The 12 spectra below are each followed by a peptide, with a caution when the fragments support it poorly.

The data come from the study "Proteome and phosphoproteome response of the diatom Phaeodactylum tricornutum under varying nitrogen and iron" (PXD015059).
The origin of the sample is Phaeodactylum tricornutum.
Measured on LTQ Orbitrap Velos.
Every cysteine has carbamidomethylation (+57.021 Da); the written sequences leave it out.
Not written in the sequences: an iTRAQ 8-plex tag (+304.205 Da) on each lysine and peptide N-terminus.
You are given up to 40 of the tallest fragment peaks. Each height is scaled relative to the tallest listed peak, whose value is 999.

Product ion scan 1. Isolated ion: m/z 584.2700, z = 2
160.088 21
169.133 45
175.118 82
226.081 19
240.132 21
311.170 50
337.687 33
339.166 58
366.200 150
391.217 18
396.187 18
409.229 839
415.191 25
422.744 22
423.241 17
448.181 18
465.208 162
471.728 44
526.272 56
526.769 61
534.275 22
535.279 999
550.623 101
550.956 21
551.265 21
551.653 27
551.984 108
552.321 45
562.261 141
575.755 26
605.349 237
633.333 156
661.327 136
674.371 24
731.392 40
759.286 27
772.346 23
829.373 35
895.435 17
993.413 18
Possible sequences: unassigned

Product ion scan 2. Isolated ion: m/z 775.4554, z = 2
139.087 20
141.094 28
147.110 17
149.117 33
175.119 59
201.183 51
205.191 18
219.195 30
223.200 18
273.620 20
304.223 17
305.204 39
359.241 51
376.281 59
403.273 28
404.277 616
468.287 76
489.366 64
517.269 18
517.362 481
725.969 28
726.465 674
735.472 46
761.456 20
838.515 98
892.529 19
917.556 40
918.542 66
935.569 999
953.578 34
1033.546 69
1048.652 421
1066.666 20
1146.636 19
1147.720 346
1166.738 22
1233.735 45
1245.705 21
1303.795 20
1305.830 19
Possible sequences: {"VIPPLTVS(+79.97)ALR": 0.60, "VIPPLT(+79.97)VSALR": 0.40}
The fragments leave the site open.
Assignments (first sequence): y9-H3PO4 at 935.569, precursor-H3PO4++ at 726.465, b1 at 404.277, b2 at 517.362, y10-H3PO4 at 1048.652, y8-H3PO4 at 838.515, y9-H3PO4++ at 468.287, y9 at 1033.546, a2 at 489.366, a1 at 376.281, y1 at 175.119, y3 at 359.241, y10 at 1146.636, y9++ at 517.269

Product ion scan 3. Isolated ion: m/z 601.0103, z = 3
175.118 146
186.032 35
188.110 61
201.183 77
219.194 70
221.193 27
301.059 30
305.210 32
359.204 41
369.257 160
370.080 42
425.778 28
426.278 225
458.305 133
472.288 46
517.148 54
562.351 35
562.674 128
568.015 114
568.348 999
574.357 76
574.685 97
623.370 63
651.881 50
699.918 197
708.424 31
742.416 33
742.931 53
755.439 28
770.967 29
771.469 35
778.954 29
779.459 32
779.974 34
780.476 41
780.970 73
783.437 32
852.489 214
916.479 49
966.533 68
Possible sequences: {"KNPS(+79.97)LDGLLR": 0.99}
Mods: phosphorylation on S4
Molecular formula: C62[13C]14H134N21[15N]2O24P
Monoisotopic mass: 1800.0120 Da
Stretches of unproven order: P3-D6, G7-L9
Assignments: precursor-H3PO4+++ at 568.348, b2++ at 426.278, y8-H3PO4 at 852.489, b1++ at 369.257, y1 at 175.118, y4 at 458.305, y9-H3PO4 at 966.533, b6-H3PO4++ at 623.370, b7-H3PO4++ at 651.881, whole tag at 305.210, b8-H3PO4++ at 708.424, y7-H3PO4 at 755.439

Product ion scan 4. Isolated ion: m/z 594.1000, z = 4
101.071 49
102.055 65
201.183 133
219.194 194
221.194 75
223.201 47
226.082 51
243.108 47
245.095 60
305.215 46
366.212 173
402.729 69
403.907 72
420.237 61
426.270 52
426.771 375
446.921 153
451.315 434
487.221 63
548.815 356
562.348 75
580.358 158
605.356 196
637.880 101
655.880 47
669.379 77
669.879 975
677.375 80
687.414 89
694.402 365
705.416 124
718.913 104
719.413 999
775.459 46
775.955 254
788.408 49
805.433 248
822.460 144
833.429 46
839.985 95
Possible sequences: {"DKPM(+15.99)IEVIQNEK as its M+1 isotope": 0.85, "DKP(+15.99)MIEVIQNEK as its M+1 isotope": 0.15}
The fragments leave the site open.
Mods: oxidation on M4
Molecular formula: C83[13C]21H178N25[15N]3O31S
Monoisotopic mass: 2371.3549 Da
Stretches of unproven order: P3-M4
Assignments (first sequence): b7++ at 719.413, b6++ at 669.879, y1 at 451.315, b2++ at 426.771, y3 at 694.402, b4++ at 548.815, b8++ at 775.955, y4-NH3 at 805.433, b5++ at 605.356, y2 at 580.358, y4 at 822.460, b9++ at 839.985, y3-NH3 at 677.375, y2-H2O at 562.348, y4-H2O++ at 402.729, imm(E) at 102.055, PM(+15.99)IE internal at 487.221, b1 at 420.237, PM(+15.99) internal at 245.095, imm(Q) at 101.071, QN internal at 243.108, whole tag at 305.215

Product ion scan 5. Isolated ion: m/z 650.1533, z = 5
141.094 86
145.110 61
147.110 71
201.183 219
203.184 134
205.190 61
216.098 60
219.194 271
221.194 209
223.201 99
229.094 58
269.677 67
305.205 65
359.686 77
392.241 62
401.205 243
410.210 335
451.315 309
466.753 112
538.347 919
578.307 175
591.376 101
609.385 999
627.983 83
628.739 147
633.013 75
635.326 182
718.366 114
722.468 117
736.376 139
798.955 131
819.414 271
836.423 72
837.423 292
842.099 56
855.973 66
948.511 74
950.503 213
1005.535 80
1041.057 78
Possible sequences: {"SGEGTTLVDKNNANANTNNLASK as its M+1 isotope": 0.65, "SGEGTTLVDKNNANANTN(+0.98)NLASK": 0.10, "SGEGTTLVDKNNANAN(+0.98)TNNLASK": 0.10, "SGEGTTLVDKNNANANTNN(+0.98)LASK": 0.10}
The extra dalton could be deamidation or an isotope peak.
Assignments (first sequence): y3 at 609.385, y2 at 538.347, y1 at 451.315, b6 at 837.423, b6-H2O at 819.414, b7 at 950.503, b4 at 635.326, b3 at 578.307, b5 at 736.376, b10++ at 798.955, y4 at 722.468, b5-H2O at 718.366, y3-H2O at 591.376, b14++ at 1005.535, b15++ at 1041.057, b13++ at 948.511, y2++ at 269.677, b11++ at 855.973, b1 at 392.241, NT internal at 216.098, NN internal at 229.094

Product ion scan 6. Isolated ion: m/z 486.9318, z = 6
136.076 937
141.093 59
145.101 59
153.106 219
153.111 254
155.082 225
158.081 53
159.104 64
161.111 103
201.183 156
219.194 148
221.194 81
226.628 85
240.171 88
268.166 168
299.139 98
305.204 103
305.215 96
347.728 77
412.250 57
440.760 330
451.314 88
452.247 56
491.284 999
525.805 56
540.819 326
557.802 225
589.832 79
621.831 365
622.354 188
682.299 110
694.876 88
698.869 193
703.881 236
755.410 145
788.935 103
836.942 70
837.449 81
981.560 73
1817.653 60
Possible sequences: {"M(+15.99)DDKQPGIYYVTGESKR as its M+1 isotope": 0.99}
Mods: oxidation on M1
Molecular formula: C107[13C]21H207N32[15N]3O39S
Monoisotopic mass: 2914.5627 Da
Stretches of unproven order: S15-R17
Assignments: y6++ at 491.284, imm(Y) at 136.076, b5++ at 621.831, y5++ at 440.760, y7++ at 540.819, y9++ at 703.881, b4++ at 557.802, PG internal at 155.082, b7++ at 698.869, y8++ at 622.354, PGI internal at 268.166, b8++ at 755.410, b3 at 682.299, y11++ at 788.935, whole tag at 305.215, y9-H2O++ at 694.876, b9++ iso1 at 837.449, y3++ at 347.728, y6 at 981.560, b9++ at 836.942, y4++ at 412.250, b1 at 452.247

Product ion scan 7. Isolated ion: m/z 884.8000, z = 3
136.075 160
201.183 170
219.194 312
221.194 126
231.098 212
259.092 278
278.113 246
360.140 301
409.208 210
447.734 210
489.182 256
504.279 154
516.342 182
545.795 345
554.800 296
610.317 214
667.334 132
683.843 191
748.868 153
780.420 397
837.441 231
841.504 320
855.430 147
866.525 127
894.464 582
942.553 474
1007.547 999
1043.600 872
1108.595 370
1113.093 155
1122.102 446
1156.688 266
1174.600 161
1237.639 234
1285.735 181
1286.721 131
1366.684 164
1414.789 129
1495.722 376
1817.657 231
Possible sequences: {"SM(+15.99)QLGGITEEEITTKYNL as its M+1 isotope": 0.99}
Mods: oxidation on M2
Molecular formula: C101[13C]14H191N27[15N]2O39S
Monoisotopic mass: 2650.3985 Da
Stretches of unproven order: S1-Q3, Y16-L18
Assignments: b7 at 1007.547, y6 at 1043.600, b6 at 894.464, y5 at 942.553, b15++ at 1122.102, b4 at 780.420, b11 at 1495.722, b8 at 1108.595, y4 at 841.504, TEE internal at 360.140, EE internal at 259.092, y7 at 1156.688, TEEE internal at 489.182, YN internal at 278.113, b9 at 1237.639, b5 at 837.441, TE internal at 231.098, y3 at 409.208, y8 at 1285.735, b10 at 1366.684, imm(Y) at 136.075, b15-H2O++ at 1113.093, b3 at 667.334, y8 iso1 at 1286.721

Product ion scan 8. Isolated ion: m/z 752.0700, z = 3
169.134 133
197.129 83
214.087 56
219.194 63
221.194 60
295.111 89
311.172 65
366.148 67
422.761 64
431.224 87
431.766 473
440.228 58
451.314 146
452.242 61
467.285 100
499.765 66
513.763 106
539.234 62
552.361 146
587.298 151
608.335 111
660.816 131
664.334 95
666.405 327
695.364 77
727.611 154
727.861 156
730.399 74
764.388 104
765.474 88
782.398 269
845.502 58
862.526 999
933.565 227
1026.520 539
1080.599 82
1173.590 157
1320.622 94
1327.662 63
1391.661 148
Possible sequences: {"M(+15.99)GVSSPFFM(+15.99)APVNTK as its M+1 isotope": 0.99}
Mods: oxidation on M1 and oxidation on M9
Molecular formula: C87[13C]14H161N23[15N]2O28S2
Monoisotopic mass: 2252.1795 Da
Stretches of unproven order: G2-V3, P6-F7
Assignments: y5 at 862.526, b7 at 1026.520, y5++ at 431.766, y3 at 666.405, b5 at 782.398, y6 at 933.565, b8 at 1173.590, b10 at 1391.661, y2 at 552.361, y1 at 451.314, PV-CO internal at 169.134, b3 at 608.335, b5-H2O at 764.388, y6++ at 467.285, b9 at 1320.622, FM(+15.99) internal at 295.111, y4 at 765.474, PV internal at 197.129, y7 at 1080.599, b4 at 695.364, precursor-CH4SO+++ at 730.399, FM(+15.99)A internal at 366.148, PVN internal at 311.172, y5-H2O++ at 422.761, b10-CH4SO at 1327.662, PFFM(+15.99) internal at 539.234, b1 at 452.242, y5-NH3 at 845.502

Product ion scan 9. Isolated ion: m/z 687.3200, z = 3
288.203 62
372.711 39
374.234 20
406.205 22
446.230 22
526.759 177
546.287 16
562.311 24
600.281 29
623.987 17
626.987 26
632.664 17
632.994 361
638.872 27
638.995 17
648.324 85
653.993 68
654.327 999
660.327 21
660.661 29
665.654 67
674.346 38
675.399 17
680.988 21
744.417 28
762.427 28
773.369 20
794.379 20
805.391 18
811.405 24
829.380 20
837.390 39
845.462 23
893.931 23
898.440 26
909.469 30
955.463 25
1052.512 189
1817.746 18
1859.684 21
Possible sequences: unidentified

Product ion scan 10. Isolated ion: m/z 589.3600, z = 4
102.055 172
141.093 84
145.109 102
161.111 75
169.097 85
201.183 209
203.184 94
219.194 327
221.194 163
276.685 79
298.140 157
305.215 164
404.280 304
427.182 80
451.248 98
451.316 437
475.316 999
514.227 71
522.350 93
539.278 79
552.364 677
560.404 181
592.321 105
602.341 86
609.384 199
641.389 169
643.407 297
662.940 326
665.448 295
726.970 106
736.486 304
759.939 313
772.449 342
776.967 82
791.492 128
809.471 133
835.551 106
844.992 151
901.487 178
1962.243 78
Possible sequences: {"VAPAEEQGKVAITK as its M+1 isotope": 0.99}
Mods: only the fixed ones
Molecular formula: C84[13C]21H181N26[15N]3O30
Monoisotopic mass: 2352.4145 Da
Stretches of unproven order: P3-A4, G8-K9
Assignments: b2 at 475.316, y2 at 552.364, y1 at 451.316, b5 at 772.449, y7++ at 662.940, b9++ at 759.939, y4 at 736.486, b1 at 404.280, b4 at 643.407, y3 at 665.448, b6 at 901.487, imm(E) at 102.055, whole tag at 305.215, PAE internal at 298.140, b11++ at 844.992, b10++ at 809.471, y9++ at 791.492, y8++ at 726.970, y5 at 835.551, AP internal at 169.097, PAEE internal at 427.182, y2++ at 276.685

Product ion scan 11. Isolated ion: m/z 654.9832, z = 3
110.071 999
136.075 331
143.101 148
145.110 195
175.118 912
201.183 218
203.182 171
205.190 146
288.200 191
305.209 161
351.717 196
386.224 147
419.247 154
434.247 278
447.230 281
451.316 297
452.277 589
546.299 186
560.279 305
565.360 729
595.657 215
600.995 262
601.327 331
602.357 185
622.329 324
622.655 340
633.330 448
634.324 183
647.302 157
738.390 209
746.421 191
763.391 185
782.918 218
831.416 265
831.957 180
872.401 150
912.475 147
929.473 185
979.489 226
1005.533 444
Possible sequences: {"FLHS(+79.97)M(+15.99)SNLSVGQSR": 0.60, "FLHSM(+15.99)S(+79.97)NLSVGQSR": 0.35}
The fragments leave the site open.
Assignments (first sequence): imm(H) at 110.071, y1 at 175.118, b2 at 565.360, b1 at 452.277, y6 at 633.330, b6-H3PO4 at 1005.533, precursor-H3PO4+++ iso1 at 622.655, precursor-H3PO4+++ at 622.329, b7-H3PO4++ at 560.279, y4 at 447.230, b11-H3PO4++ at 738.390, b3++ at 351.717, y7 at 746.421, y5 at 546.299, y9-H2O at 929.473, y6 iso1 at 634.324, whole tag at 305.209, b4-H3PO4++ at 386.224

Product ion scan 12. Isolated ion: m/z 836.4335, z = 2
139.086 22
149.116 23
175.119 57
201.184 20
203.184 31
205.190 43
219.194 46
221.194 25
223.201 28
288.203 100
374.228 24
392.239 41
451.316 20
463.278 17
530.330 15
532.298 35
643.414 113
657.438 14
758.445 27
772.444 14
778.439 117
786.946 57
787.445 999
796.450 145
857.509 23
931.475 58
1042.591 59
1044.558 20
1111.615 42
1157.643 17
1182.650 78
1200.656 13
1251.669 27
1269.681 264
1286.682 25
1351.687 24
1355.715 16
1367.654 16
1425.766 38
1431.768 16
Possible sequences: {"SAS(+79.97)GQVDILELR": 0.98}
Mods: phosphorylation on S3
Molecular formula: C61[13C]7H119N19[15N]O26P
Monoisotopic mass: 1670.8547 Da
Stretches of unproven order: S1-A2, G4-Q5, L9-E10
Assignments: precursor-H3PO4++ at 787.445, y5 at 643.414, y2 at 288.203, y11-H3PO4 at 1182.650, y9 at 1042.591, b7-H3PO4 at 931.475, y1 at 175.119, y10-H3PO4 at 1111.615, b3-H3PO4 at 532.298, y6 at 758.445, b10-H3PO4 at 1286.682, y7 at 857.509, b8-H3PO4 at 1044.558, b9-H3PO4 at 1157.643, b2 at 463.278, y4 at 530.330